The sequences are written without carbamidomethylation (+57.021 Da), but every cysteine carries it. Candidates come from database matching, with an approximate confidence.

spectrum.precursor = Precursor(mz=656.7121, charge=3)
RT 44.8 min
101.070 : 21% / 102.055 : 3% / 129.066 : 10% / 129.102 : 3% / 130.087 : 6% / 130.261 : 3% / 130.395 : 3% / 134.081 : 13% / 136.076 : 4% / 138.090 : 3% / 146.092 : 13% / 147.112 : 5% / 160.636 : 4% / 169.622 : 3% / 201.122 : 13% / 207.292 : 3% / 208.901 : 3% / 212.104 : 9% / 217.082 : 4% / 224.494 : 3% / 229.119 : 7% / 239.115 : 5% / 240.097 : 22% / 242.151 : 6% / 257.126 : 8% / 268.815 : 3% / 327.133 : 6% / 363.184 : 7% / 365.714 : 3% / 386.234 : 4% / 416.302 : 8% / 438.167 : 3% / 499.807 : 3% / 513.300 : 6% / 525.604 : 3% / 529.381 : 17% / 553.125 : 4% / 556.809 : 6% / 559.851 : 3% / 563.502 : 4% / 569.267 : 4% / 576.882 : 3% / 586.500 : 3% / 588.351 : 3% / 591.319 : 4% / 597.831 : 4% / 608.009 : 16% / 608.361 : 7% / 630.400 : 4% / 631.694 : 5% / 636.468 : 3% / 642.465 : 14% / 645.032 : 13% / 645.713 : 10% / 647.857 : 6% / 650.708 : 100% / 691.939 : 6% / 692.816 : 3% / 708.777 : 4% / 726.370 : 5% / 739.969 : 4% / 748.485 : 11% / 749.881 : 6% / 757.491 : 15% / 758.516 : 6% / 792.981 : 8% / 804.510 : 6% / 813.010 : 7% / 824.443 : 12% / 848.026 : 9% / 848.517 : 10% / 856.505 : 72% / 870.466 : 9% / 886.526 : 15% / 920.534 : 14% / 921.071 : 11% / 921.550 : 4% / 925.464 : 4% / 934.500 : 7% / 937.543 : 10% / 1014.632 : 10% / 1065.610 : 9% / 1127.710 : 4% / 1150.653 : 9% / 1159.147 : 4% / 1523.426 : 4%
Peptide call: QQSELRVLQEDILLRK 0.99
Mods: none
Mass error: -1.0 ppm
Share of listed intensity explained: 52%
Bond coverage: 9 of 15
Species: Homo sapiens
Neutral mass: 1967.114 Da
Ion assignments:
  147.112 y1
  416.302 y3
  529.381 y4
  642.465 y5
  757.491 y6
  886.526 y7
  691.939 y11++
  856.505 y14++
  920.534 y15++
  257.126 b2
  129.102 y1-H2O
  130.087 y1-NH3
  239.115 b2-H2O
  240.097 b2-NH3
  327.133 b3-NH3
  363.184 b6-NH3++
  824.443 b14-H2O++
  101.070 a1
  650.708 precursor-H2O+++
  201.122 DI-CO internal
  217.082 SE internal
  229.119 DI internal
  242.151 LQ internal
  102.055 immonium E

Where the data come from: Biological source: Homo sapiens. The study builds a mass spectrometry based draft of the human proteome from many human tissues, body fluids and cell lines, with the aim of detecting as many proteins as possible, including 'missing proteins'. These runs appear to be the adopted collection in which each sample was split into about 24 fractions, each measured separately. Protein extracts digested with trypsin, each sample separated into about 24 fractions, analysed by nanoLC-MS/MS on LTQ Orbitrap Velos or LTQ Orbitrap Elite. The digestion used trypsin. The peptide ions were fragmented by HCD.